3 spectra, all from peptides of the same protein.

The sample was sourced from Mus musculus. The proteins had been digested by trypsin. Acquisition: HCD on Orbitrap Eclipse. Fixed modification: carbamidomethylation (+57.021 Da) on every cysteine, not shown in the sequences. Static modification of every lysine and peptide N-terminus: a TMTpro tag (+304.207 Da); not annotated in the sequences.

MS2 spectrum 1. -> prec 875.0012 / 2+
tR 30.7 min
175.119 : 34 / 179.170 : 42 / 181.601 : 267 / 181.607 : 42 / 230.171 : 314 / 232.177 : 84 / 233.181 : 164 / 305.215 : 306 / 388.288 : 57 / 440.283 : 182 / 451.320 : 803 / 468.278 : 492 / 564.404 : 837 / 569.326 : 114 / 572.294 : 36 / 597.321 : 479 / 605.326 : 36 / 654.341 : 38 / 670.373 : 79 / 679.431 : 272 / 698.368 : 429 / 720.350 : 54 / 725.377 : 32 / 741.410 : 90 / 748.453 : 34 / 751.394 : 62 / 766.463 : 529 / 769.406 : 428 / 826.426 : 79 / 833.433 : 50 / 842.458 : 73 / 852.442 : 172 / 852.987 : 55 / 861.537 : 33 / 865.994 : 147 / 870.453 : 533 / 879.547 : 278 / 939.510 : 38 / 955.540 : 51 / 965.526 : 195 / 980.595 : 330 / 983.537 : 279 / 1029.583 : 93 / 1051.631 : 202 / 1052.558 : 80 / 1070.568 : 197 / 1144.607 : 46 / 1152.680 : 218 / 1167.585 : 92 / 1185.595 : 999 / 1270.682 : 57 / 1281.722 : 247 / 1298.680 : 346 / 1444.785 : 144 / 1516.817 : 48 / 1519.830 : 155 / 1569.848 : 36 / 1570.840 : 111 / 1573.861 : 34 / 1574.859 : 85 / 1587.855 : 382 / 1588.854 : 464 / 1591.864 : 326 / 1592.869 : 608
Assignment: YETATLSDIK, probability 0.99
Interpreted peaks:
ion	m/z
b8+	1185.60
y2+	564.40
y1+	451.32
b5+	870.45
y4+	766.46
b1+	468.28
b2+	597.32
b3+	698.37
b4+	769.41
b9+	1298.68
y6+	980.60
cleaved tag	305.22
b6+	983.54
y5+	879.55
y3+	679.43
y9+	1281.72
y8+	1152.68
y7+	1051.63
b7+	1070.57
b6-H2O+	965.53
b5-H2O+	852.44
parent-H2O++	865.99
a2+	569.33
b8-H2O+	1167.59
a4+	741.41
b7-H2O+	1052.56
a3+	670.37
a5+	842.46
b4-H2O+	751.39
a9+	1270.68
a6+	955.54
y4-H2O+	748.45
y5-H2O+	861.54

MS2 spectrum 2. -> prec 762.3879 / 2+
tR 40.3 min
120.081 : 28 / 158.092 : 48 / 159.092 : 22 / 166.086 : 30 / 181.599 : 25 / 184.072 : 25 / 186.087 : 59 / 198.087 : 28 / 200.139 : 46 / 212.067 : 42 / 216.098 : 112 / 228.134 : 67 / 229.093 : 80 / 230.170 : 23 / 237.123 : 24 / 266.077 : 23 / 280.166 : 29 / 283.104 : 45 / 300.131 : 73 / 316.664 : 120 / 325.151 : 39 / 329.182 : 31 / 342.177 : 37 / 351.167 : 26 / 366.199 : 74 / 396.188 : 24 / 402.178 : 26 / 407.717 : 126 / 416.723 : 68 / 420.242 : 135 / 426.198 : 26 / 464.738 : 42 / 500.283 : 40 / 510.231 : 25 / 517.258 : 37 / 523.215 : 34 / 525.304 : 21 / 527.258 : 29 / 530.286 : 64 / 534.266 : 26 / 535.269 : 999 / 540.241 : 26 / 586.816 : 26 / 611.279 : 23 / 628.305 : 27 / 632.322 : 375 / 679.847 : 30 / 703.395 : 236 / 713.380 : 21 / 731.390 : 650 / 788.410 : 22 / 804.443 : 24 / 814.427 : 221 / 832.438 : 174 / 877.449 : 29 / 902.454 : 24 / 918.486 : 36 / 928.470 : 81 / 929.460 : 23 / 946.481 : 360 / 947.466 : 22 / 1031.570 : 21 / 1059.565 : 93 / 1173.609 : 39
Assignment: DDPVTNLNNAF, probability 0.99
Interpreted peaks:
ion	m/z
b2+	535.27
b4+	731.39
b3+	632.32
b6+	946.48
a4+	703.40
b5-H2O+	814.43
b5+	832.44
b1+	420.24
int TN	216.10
b7+	1059.57
b6-H2O+	928.47
int NN	229.09
int NNA	300.13
int NL	228.13
int NA	186.09
int NA-CO	158.09
int NL-CO	200.14
b8+	1173.61
b2-H2O+	517.26
int NLN	342.18
a6+	918.49
int TNL	329.18
y1+	166.09
immonium F	120.08
int TN-H2O	198.09
y3+	351.17
a5+	804.44
y2+	237.12
b6-NH3+	929.46
int PVTNL	525.30
a7+	1031.57
b4-H2O+	713.38

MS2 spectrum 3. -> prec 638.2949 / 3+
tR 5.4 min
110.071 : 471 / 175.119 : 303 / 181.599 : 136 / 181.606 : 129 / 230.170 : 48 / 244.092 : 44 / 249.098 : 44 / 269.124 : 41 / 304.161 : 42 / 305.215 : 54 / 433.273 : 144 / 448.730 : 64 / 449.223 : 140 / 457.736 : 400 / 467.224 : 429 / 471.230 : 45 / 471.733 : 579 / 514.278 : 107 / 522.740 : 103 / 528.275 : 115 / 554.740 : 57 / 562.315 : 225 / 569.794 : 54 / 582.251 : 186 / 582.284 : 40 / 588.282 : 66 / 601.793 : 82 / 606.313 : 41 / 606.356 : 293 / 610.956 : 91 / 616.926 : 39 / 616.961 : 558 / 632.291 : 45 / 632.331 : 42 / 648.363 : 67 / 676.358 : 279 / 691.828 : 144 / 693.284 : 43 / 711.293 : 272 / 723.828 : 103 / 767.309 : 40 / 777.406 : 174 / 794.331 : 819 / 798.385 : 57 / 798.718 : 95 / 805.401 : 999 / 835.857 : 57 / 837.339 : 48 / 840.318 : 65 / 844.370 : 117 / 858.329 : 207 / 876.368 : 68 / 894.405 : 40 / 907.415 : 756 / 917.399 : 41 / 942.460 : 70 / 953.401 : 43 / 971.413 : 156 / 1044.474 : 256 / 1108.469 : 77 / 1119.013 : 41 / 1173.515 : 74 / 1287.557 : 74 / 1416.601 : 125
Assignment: QENEHLM(+15.99)EDYER, probability 0.99
Interpreted peaks:
ion	m/z
b4+	805.40
y6-CH4SO+	794.33
y7-CH4SO+	907.42
b5++	471.73
parent-CH4SO+++	616.96
immonium H	110.07
y3+	467.22
y1+	175.12
b3+	676.36
y5+	711.29
y8-CH4SO+	1044.47
b2+	562.32
y6+	858.33
y4+	582.25
a4+	777.41
y7+	971.41
b1+	433.27
y11-CH4SO+	1416.60
b6++	528.28
b9++	723.83
y8-CH4SO++	522.74
b7++	601.79
y8+	1108.47
y10-CH4SO+	1287.56
y9-CH4SO+	1173.52
b5+	942.46
a3+	648.36
y6-H2O+	840.32
y8++	554.74
cleaved tag	305.22
parent-H2O+++	632.29
int EN	244.09
y5-H2O+	693.28
y7-H2O+	953.40
y2+	304.16

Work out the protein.
Alpha-actinin-4 (Actn4, P57780).

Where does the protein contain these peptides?
DDPVTNLNNAF (219-229), QENEHLMEDYER (290-301), YETATLSDIK (442-451).

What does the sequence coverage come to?
33 of 912 residues covered (4%).